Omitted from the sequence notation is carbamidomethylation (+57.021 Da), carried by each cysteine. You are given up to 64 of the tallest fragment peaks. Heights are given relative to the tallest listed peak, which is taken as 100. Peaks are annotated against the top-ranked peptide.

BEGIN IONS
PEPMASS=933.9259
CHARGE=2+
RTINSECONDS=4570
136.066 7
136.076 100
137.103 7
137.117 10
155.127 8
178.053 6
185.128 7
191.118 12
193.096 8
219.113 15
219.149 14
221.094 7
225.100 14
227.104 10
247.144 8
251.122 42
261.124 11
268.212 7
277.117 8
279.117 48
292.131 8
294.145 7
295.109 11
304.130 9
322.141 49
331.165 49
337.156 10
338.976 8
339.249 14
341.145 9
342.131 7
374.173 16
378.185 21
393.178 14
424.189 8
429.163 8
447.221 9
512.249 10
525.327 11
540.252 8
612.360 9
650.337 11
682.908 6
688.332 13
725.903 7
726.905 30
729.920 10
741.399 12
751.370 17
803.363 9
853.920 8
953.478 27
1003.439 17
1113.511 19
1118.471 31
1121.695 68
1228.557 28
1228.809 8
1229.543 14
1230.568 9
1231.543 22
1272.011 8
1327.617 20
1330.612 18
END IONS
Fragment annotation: 136.076 Y immonium | 137.117 y1-H2O | 155.127 y1 | 268.212 y2 | 292.131 internal GYA | 294.145 a3 | 304.130 b3-H2O | 322.141 b3 | 339.249 y3 | 342.131 internal PDE | 393.178 b4 | 429.163 internal PDES | 512.249 a5 | 525.327 y4 | 540.252 b5 | 612.360 y5 | 741.399 y6 | 953.478 y8 | 1113.511 y9 | 1228.557 y10 | 1327.617 y11
Peptide: TGYAFVDCPDESWALK[+8.0142] - 0.99
Modifications: a heavy SILAC label on K16 | Molecular formula: C78[13C]6H119N17[15N]2O27S | Calculated monoisotopic mass: 1865.8385 Da | Precursor error: -0.7 ppm | Bonds covered: 12 of 15 | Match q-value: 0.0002 | Organism: Homo sapiens | Residues whose order the peaks leave open: T1-Y3, P9-D10

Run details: The sample derives from Homo sapiens. Sample conditions: strain: HEK293; material: cells; extract: streptavidin pulldown; silac mix: light naive cells vs heavy SBP-tagged eIF4A1-expressing cells. Enzyme used for proteolysis: trypsin. MS instrument: Q Exactive.